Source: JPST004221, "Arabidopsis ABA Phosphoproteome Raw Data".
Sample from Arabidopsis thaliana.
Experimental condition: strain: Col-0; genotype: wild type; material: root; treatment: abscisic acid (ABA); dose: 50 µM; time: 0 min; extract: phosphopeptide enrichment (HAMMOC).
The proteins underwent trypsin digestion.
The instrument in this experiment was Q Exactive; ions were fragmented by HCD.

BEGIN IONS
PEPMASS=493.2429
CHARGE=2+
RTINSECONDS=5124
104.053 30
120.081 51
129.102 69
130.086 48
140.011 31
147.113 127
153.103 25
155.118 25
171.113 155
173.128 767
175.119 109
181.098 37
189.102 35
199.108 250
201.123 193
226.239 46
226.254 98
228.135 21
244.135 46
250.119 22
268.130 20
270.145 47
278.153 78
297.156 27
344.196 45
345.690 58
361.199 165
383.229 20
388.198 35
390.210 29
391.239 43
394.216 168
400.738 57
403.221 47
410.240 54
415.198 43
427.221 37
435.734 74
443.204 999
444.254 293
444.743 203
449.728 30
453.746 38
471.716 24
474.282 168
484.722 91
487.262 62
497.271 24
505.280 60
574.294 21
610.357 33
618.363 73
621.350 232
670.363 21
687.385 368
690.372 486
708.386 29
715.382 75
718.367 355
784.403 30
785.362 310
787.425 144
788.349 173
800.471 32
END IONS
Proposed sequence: SLS(+79.97)LNLMK
Match probability: 85%
Not ruled out: SLS(+79.97)INLMK - 15%
Chemical formula: C39H73N10O15PS | Calculated monoisotopic mass: 984.4715 Da | Intensity explained: 36% | Bonds covered: 7 of 7 | Residues the ladder does not order: none
Assignments for the first candidate: y1 = 147.113, y2 = 278.153, y3 = 391.239, y4 = 505.280, y5 = 618.363, y6 = 785.362, y7²⁺ = 449.728, b2 = 201.123, y1-H2O = 129.102, y1-NH3 = 130.086, y6-H3PO4 = 687.385, y6-H3PO4²⁺ = 344.196, y7-H3PO4 = 800.471, y7-H3PO4²⁺ = 400.738, b3-H3PO4 = 270.145, b4-H3PO4 = 383.229, b5-H3PO4 = 497.271, b6-H3PO4 = 610.357, a2 = 173.128, prec-H3PO4²⁺ = 444.254, M immonium = 104.053